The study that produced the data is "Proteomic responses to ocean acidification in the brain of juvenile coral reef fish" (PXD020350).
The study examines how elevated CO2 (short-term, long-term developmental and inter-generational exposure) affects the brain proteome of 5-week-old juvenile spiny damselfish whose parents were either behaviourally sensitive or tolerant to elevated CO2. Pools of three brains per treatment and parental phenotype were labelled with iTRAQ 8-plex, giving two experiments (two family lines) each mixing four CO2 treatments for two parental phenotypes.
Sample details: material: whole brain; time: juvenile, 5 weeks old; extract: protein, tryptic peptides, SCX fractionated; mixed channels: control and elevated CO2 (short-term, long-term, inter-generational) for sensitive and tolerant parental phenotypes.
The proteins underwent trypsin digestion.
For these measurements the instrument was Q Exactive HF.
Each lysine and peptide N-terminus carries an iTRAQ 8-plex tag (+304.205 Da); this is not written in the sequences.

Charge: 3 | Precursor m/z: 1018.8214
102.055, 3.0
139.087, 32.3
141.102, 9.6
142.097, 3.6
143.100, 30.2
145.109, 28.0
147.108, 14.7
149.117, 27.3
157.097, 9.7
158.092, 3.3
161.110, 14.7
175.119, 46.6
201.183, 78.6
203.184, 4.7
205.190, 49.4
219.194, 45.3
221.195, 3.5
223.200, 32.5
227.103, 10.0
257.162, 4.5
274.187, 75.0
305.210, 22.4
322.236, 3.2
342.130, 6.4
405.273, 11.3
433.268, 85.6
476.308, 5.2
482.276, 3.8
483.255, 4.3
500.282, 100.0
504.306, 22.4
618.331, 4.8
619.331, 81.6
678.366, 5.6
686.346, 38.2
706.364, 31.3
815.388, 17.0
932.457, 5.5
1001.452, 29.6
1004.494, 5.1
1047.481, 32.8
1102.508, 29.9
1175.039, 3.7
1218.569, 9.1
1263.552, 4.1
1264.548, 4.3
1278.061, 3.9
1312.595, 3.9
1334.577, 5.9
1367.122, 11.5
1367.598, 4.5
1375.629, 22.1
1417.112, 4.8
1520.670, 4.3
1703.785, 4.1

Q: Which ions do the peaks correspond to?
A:
- 175.119: y1
- 274.187: y2
- 500.282: y4
- 686.346: y6
- 815.388: y7
- 1001.452: y9
- 1102.508: y10
- 1004.494: y16(2+)
- 1175.039: y19(2+)
- 1218.569: y20(2+)
- 433.268: b1
- 504.306: b2
- 619.331: b3
- 706.364: b4
- 932.457: b6
- 1047.481: b7
- 1263.552: b9
- 1334.577: b10
- 1520.670: b12
- 158.092: y1-17
- 257.162: y2-17
- 482.276: y4-18
- 483.255: y4-17
- 405.273: a1
- 476.308: a2
- 678.366: a4
- 227.103: int(PE)
- 342.130: int(PED)
- 102.055: imm. E
- 305.210: intact tag
- 1264.548: b9 isotope

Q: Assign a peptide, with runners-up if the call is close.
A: QADSPEDSEAGEKTGEEGEPEVR - 0.99

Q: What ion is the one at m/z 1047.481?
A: Identity of m/z 1047.481: b7 - the first 7 residues (QADSPED), charge 1+.

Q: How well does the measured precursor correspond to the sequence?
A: By calculation the m/z is 1018.8247, which means an error of -3.2 ppm.